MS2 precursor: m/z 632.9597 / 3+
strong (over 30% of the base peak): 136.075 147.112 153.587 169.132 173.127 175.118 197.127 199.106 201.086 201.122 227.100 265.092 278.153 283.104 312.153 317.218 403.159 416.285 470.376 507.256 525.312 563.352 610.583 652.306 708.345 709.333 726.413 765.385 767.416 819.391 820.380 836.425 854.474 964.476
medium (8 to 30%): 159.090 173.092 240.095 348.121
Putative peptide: ISMEAGNTEQALNSFER [0.90]
Modified residues: none
Chemical formula: C78H125N23O30S
Precursor error: -5.8 ppm
Intensity explained: 24%
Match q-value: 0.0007
From protein: Uncharacterized protein (NITMOv2_3773, A0A0K2GH35)
Protein's organism: Nitrospira moscoviensis
Interpreted peaks:
175.118  y1 +R
652.306  y5
765.385  y6 +L
836.425  y7 +A
964.476  y8 +Q
201.122  b2 +IS
819.391  y7-NH3
173.127  a2
348.121  int SME

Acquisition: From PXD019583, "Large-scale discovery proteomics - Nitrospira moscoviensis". This sample is of Nitrospira moscoviensis origin. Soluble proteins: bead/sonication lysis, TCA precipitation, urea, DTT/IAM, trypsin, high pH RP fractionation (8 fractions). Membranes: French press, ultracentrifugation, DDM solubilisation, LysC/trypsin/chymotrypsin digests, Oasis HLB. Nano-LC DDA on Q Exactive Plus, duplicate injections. Conditions of this sample: run type: fraction series; strain: M-1; genome: NZ_CP011801.1; material: cells; medium: NOB mineral salts medium with nitrite; setting: membrane bioreactor, steady state; extract: soluble protein fraction, high pH reversed-phase fractionated; fraction: high pH fraction 4. Proteolytic enzyme: trypsin.